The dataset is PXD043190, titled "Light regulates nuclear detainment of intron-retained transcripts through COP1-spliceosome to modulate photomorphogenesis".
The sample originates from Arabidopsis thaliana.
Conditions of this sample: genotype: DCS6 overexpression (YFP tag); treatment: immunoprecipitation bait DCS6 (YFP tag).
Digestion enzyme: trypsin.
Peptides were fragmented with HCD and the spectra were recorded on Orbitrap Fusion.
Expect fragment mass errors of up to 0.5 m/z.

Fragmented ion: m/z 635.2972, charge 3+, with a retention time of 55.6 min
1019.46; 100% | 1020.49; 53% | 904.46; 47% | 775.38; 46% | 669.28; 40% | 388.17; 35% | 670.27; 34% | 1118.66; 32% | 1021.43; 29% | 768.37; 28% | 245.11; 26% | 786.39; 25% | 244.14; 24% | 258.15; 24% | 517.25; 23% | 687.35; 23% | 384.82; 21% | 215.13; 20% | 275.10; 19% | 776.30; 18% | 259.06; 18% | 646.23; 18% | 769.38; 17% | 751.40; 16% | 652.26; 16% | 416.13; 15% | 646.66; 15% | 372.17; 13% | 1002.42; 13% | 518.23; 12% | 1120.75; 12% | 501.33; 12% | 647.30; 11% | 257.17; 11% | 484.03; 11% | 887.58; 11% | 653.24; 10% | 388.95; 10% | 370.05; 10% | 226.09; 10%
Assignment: NEGDLGTVVDEEEELQK - 99%
Monoisotopic mass: 1902.8694 Da
Share of listed intensity explained: 69%
Backbone bonds with an ion: 11 of 16
Observed mass: 1902.870 Da
Residues whose order the peaks leave open: N1-E2, G3-D4, L5-T7, Q16-K17
Explained peaks: 226.09 (b2-H2O), 244.14 (b2), 257.17 (y2-H2O), 258.15 (y2-NH3), 275.10 (y2), 384.82 (b8-H2O(2+)), 388.17 (y3), 416.13 (b4), 517.25 (y4), 646.23 (y5), 669.28 (b7-H2O), 687.35 (b7), 768.37 (b8-H2O), 769.38 (b8-H2O 13C), 775.38 (y6), 776.30 (y6 13C), 786.39 (b8), 904.46 (y7), 1002.42 (y8-NH3), 1019.46 (y8), 1020.49 (y8 13C), 1118.66 (y9)